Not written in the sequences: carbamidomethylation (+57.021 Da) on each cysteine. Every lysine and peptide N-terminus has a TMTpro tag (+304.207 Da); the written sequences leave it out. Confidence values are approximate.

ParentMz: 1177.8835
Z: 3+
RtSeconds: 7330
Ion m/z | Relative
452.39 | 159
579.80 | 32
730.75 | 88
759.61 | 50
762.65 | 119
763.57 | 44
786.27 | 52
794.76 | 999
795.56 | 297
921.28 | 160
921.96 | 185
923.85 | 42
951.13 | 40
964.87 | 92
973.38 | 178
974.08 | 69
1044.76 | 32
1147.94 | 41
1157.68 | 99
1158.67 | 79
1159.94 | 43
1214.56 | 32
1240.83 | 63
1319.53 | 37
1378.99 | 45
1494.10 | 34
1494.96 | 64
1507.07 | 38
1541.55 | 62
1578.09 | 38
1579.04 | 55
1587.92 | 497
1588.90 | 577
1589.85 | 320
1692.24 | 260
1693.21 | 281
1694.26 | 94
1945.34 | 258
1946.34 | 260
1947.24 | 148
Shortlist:
  FPPLGGGGGIGYEANPGVPPATM[Oxidation]SGSM[Oxidation]MGSDMR (long shot, 20%)
  FPPLGGGGGIGYEANPGVPPATM[Oxidation]SGSMM[Oxidation]GSDMR (long shot, 15%)
  FPPLGGGGGIGYEANPGVPPATM[Oxidation]SGSMMGSDM[Oxidation]R (long shot, 15%)
  FPPLGGGGGIGYEANPGVPPATMSGSM[Oxidation]M[Oxidation]GSDMR (long shot, 10%)
Positional isomers that this scan does not fully resolve.
Precursor neutral mass: 3530.629 Da
Labelled peaks, taking the likeliest candidate: 452.39 b1; 579.80 b10^2+; 759.61 b4; 794.76 y15^2+; 921.28 y18^2+; 923.85 b17^2+; 973.38 b18^2+; 1044.76 b9; 1157.68 b10; 1158.67 b10 M+1; 1159.94 y22^2+; 1507.07 b13; 1578.09 b14; 1587.92 y15; 1588.90 y15 M+1; 1692.24 b15; 1693.21 b15 M+1; 1945.34 b18; 1946.34 b18 M+1

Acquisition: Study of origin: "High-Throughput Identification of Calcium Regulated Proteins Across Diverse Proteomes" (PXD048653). The sample material stems from Homo sapiens. Recorded for this sample: strain: HEK293T; material: cell lysate, soluble fraction after heating; treatment: thermal gradient 42-62 °C (PISA). Enzyme used for proteolysis: trypsin. Fragmentation was carried out by CID, with Orbitrap Eclipse as the instrument. Expect fragment mass errors of up to 0.5 m/z.